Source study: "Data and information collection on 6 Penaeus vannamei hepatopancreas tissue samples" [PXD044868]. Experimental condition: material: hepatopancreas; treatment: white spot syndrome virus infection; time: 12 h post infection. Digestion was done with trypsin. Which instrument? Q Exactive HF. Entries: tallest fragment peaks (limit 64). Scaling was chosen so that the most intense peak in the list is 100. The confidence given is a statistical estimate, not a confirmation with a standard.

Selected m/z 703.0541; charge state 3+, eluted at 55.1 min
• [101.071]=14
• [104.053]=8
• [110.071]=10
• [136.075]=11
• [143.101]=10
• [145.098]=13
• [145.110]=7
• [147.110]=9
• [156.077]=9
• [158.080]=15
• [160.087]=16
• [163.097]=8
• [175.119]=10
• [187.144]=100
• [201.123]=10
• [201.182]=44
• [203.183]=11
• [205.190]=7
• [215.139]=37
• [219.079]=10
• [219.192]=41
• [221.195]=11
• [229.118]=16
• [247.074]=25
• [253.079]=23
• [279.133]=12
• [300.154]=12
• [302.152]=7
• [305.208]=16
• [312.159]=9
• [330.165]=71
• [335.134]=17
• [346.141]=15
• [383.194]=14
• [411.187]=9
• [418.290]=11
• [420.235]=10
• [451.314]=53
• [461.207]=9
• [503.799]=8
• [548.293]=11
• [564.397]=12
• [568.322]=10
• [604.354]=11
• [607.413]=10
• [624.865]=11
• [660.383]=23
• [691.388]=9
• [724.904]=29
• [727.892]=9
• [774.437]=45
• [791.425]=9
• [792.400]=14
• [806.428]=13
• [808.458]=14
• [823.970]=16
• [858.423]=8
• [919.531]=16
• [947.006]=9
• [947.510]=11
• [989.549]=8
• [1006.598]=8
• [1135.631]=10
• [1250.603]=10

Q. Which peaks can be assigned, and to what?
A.
451.31  y1 +K(itraq8)
607.41  y2 +R
1006.60  y6
503.80  y6(2+)
1135.63  y7 +E
568.32  y7(2+)
624.87  y8(2+) +I
660.38  y9(2+) +A
724.90  y10(2+) +E
774.44  y11(2+) +V
823.97  y12(2+) +V
947.01  y14(2+) +DM
215.14  b2 +TL
330.17  b3 +D
461.21  b4 +M
312.16  b3-18
187.14  a2
201.12  internal LD-28
219.08  internal DM-28
229.12  internal LD
247.07  internal DM
300.15  internal VEA
346.14  internal DMV
104.05  immonium M
947.51  y14(2+)+i

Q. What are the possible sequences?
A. TLDMVVEAIENLGDRK(itraq8)
Confidence: almost certain